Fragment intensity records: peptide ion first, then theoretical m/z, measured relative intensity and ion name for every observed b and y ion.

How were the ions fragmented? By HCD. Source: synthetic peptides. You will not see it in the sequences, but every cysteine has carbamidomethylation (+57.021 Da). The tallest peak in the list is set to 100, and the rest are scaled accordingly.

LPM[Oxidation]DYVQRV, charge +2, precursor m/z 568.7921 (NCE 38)
118.086 1 y1
211.144 6 b2
274.187 10 y2
358.180 1 b3
402.246 30 y3
463.724 2 y7++
473.206 2 b4
501.314 36 y4
512.250 60 y8++
664.378 69 y5
779.405 100 y6
926.440 39 y7
1023.493 4 y8

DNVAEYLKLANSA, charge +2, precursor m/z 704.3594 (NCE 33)
177.087 11 y2
230.077 100 b2
291.130 4 y3
329.146 34 b3
400.183 9 b4
475.251 2 y5
529.225 5 b5
603.346 14 y6
692.289 3 b6
716.430 8 y7
805.373 2 b7
879.493 8 y8
1008.536 6 y9
1046.552 2 b9
1079.573 8 y10
1117.589 2 b10

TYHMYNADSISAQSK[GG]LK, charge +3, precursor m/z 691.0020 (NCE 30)
147.113 9 y1
260.197 7 y2
265.118 2 b2
394.735 2 y6++
402.177 14 b3
405.666 2 b6++
438.251 5 y7++
441.184 3 b7++
498.698 9 b8++
502.335 8 y3
533.218 19 b4
542.214 18 b9++
589.367 37 y4
642.272 6 b11++
696.281 8 b5
717.425 26 y5
788.462 35 y6
810.324 11 b6
875.495 100 y7
881.361 14 b7
903.944 3 y15++
988.579 8 y8
996.388 18 b8
1075.611 6 y9
1083.420 38 b9
1196.504 4 b10

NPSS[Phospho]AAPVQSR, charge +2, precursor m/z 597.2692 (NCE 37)
175.119 8 y1
212.103 19 b2
262.151 7 y2
293.669 16 y5++
299.135 4 b3
329.188 3 y6++
390.210 9 y3
489.278 5 y4
537.170 1 b5
540.248 5 y10++
586.331 100 y5
657.368 31 y6
728.405 20 y7
895.403 6 y8
982.435 2 y9

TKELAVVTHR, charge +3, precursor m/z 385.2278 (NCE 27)
156.593 3 y2++
175.119 22 y1
207.116 9 y3++
230.150 18 b2
256.651 15 y4++
272.160 2 b5++
306.185 7 y5++
312.178 20 y2
321.695 1 b6++
341.703 4 y6++
359.193 5 b3
398.245 4 y7++
413.226 100 y3
462.767 6 y8++
472.277 7 b4
512.294 74 y4
526.814 5 y9++
543.314 35 b5
611.362 18 y5
642.382 30 b6
682.399 16 y6
741.451 1 b7
795.484 2 y7

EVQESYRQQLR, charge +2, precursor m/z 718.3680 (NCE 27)
175.119 65 y1
229.118 10 b2
288.203 8 y2
357.177 12 b3
416.262 9 y3
475.762 73 y7++
486.219 7 b4
540.283 8 y8++
544.320 23 y4
573.251 6 b5
574.770 10 b9++
604.313 10 y9++
653.847 100 y10++
892.416 12 b7
1020.474 11 b8
1148.533 11 b9
1261.617 43 b10

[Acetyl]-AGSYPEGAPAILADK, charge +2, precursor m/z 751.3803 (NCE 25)
147.113 2 y1
171.076 2 b2
258.108 24 b3
262.140 2 y2
333.177 4 y3
421.172 7 b4
446.261 7 y4
518.225 1 b5
541.298 74 y11++
622.830 17 y12++
694.856 1 y14++
704.289 2 b7
727.435 16 y7
775.326 2 b8
798.472 2 y8
855.493 11 y9
984.536 4 y10
1081.589 100 y11
1244.652 2 y12

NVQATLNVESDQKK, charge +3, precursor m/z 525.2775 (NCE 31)
147.113 49 y1
214.119 79 b2
275.208 15 y2
303.166 4 y5++
342.177 21 b3
367.688 6 y6++
403.266 26 y3
413.214 9 b4
417.222 11 y7++
474.243 26 y8++
514.262 11 b5
518.293 13 y4
530.785 38 y9++
581.309 43 y10++
605.325 68 y5
616.828 100 y11++
627.346 6 b6
680.857 85 y12++
730.391 6 y13++
734.368 100 y6
741.389 6 b7
833.436 49 y7
840.457 2 b8
947.479 64 y8
1060.563 21 y9
1161.611 28 y10
1232.648 6 y11

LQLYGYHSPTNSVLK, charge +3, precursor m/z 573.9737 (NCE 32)
147.113 28 y1
242.150 86 b2
260.197 34 y2
355.234 8 b3
359.265 3 y3
379.724 4 y7++
423.240 2 y8++
438.224 3 b7++
446.297 3 y4
491.769 24 y9++
530.267 7 b9++
560.340 3 y5
573.301 47 y10++
601.812 33 y11++
661.388 3 y6
683.344 57 y12++
739.886 100 y13++
758.441 44 y7
803.915 11 y14++
845.473 43 y8
982.532 18 y9
1202.616 11 y11
1365.680 3 y12
1460.717 1 b13

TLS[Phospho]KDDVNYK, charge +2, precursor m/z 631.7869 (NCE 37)
147.113 83 y1
215.139 19 b2
310.176 79 y2
424.219 50 y3
441.222 6 y7++
510.232 3 b4
523.287 41 y4
581.263 3 y9++
638.314 42 y5
753.341 100 y6
881.436 25 y7
1048.435 3 y8

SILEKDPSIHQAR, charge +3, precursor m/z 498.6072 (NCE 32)
175.119 6 y1
201.123 35 b2
246.156 6 y2
256.140 23 y4++
312.682 7 y5++
314.207 7 b3
356.198 9 y6++
374.215 22 y3
404.725 100 y7++
443.250 4 b4
462.238 9 y8++
511.274 43 y4
526.286 31 y9++
571.345 1 b5
590.807 16 y10++
624.358 11 y5
647.349 28 y11++
686.372 21 b6
711.390 13 y6
783.425 2 b7
808.442 53 y7
870.457 2 b8
923.469 13 y8
983.541 1 b9
1051.564 2 y9

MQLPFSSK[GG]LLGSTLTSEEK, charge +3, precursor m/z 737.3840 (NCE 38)
147.113 10 y1
260.106 100 b2
276.155 10 y2
373.190 16 b3
405.198 5 y3
492.230 19 y4
593.278 21 y5
706.362 12 y6
807.409 9 y7
894.441 10 y8
919.481 5 y16++
951.463 45 y9
1064.547 20 y10
1177.631 11 y11
1506.801 4 y13
1593.833 3 y14

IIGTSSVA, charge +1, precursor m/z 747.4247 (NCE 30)
189.123 7 y2
227.175 43 b2
276.155 8 y3
284.197 23 b3
363.187 23 y4
385.245 68 b4
464.235 22 y5
472.277 40 b5
521.257 52 y6
559.309 53 b6
634.341 18 y7
658.377 100 b7